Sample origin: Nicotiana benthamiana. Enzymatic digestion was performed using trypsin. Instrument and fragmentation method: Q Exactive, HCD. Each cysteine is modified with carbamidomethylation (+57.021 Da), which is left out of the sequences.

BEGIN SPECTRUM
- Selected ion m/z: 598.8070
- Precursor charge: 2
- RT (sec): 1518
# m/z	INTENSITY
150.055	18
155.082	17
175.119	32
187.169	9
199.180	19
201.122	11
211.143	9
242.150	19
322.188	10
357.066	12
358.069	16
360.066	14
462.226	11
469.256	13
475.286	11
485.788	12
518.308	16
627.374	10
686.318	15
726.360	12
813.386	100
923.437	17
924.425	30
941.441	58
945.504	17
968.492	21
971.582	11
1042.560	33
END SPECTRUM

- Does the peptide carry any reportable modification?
  Negative.

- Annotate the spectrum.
  813.386 → y6
941.441 → y7
175.119 → y1
924.425 → y7-NH3
242.150 → internal IQ
923.437 → y7-H2O
469.256 → y3
726.360 → y5
462.226 → y7-H2O++
322.188 → y2

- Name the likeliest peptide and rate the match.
  AAIQSQEFFR
Match confidence: very high, 99%